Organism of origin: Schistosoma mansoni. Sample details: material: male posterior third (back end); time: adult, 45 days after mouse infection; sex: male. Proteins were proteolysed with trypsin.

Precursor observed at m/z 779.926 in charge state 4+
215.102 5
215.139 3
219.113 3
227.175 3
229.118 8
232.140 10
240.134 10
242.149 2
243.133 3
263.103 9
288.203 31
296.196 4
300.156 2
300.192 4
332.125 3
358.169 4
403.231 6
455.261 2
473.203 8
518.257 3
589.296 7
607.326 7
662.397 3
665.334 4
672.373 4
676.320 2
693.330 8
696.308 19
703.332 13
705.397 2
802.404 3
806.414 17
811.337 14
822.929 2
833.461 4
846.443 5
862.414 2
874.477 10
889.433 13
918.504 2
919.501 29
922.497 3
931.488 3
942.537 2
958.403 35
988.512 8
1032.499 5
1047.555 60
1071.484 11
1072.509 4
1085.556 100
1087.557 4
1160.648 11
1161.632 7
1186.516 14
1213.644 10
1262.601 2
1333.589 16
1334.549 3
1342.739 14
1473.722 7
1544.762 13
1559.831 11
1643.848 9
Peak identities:
- y2 +IR, 288.203
- y3 +D, 403.231
- y4 +D, 518.257
- y5 +A, 589.296
- y6 +N, 703.332
- y7 +V, 802.404
- y8 +S, 889.433
- y9 +V, 988.512
- y10 +P, 1085.556
- y11 +K, 1213.644
- y11++, 607.326
- y13 +ME, 1473.722
- y14 +A, 1544.762
- y15 +V, 1643.848
- y17++ +SL, 922.497
- b2 +DV, 215.102
- b6, 693.330
- b7 +L, 806.414
- b8 +I, 919.501
- b9 +Q, 1047.555
- b10 +I, 1160.648
- b12-H2O, 1342.739
- b12-NH3++, 672.373
- a6, 665.334
- LI internal, 227.175
- DI internal, 229.118
- IQ internal, 242.149
- SLV internal, 300.192
- AME internal, 332.125
Match: DVVQNHLIQILSLVAMEKPVSVNADDIR 99%
Modifications: none; Monoisotopic mass: 3115.6700 Da; Explained intensity: 63%; Bonds covered: 20 of 27; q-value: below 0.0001; Protein's organism: Schistosoma mansoni; Observed mass: 3115.675 Da; Order not fixed by the main ion series: D1-V2, V3-H6, S12-L13, M16-E17, I27-R28